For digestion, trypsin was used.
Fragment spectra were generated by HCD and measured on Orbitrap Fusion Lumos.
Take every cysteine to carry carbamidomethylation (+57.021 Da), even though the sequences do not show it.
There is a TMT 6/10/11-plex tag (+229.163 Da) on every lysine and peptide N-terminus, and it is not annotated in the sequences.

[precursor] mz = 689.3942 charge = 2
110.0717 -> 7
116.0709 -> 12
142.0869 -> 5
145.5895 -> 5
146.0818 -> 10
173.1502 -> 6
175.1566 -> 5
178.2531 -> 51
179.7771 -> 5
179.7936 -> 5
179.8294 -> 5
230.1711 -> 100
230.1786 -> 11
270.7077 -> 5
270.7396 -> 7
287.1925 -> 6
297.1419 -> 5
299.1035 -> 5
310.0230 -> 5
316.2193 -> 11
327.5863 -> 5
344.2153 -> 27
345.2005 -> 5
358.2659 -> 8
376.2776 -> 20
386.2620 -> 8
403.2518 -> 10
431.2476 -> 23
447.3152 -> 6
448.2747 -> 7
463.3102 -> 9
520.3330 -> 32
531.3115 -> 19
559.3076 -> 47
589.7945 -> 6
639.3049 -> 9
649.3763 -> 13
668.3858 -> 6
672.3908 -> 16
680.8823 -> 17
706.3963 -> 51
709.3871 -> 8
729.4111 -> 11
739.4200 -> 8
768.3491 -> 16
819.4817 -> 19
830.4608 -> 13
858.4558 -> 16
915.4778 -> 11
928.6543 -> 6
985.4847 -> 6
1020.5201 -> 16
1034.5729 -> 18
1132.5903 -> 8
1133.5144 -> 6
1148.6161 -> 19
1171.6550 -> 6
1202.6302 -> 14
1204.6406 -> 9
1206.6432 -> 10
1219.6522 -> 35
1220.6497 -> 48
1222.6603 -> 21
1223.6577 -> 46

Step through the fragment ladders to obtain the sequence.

The precursor has m/z 689.3942 and charge 2+, which gives a neutral mass of 1376.774 Da.

Here is the y series, read from the C-terminus and starting from water plus a proton (19.018):
y1 376.2776: +357.2598 = K(+229.16)
y2 463.3102: +87.0326 = S
y3 520.3330: +57.0228 = G
y4 649.3763: +129.0433 = E
y5 706.3963: +57.0200 = G
y6 819.4817: +113.0854 = L/I
y8 1034.5729: +215.0912 = a mass that would fit N + T, or Q + S
Between the last y ion and the whole peptide (MH+): 343.21 = N with the terminal +229.16

From a start of one proton (1.007), the b ions read from the N-terminal end:
b1 344.2153: +343.2080 = N with the terminal +229.16
b2 431.2476: +87.0323 = S
b3 559.3076: +128.0600 = Q
b4 672.3908: +113.0832 = L/I
b5 729.4111: +57.0203 = G
b6 858.4558: +129.0447 = E
b7 915.4778: +57.0220 = G
What remains between the final b ion and the whole peptide (MH+, less water)? 444.29 = a mass that would fit K(+229.16) + S

The matching peptide is NSQIGEGSK; 1376.767 Da is its calculated mass. Caveat: nothing in these steps tells L from I.

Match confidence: high
Ions assigned: 376.2776 = y1 +K; 463.3102 = y2 +S; 520.3330 = y3 +G; 649.3763 = y4 +E; 706.3963 = y5 +G; 819.4817 = y6 +I; 1034.5729 = y8 +SQ; 344.2153 = b1 +N; 431.2476 = b2 +S; 559.3076 = b3 +Q; 672.3908 = b4 +I; 729.4111 = b5 +G; 858.4558 = b6 +E; 915.4778 = b7 +G; 358.2659 = y1-H2O; 985.4847 = b8-NH3; 316.2193 = a1; 403.2518 = a2; 531.3115 = a3; 830.4608 = a6; 680.8823 = prec-NH3(2+); 230.1711 = tag ion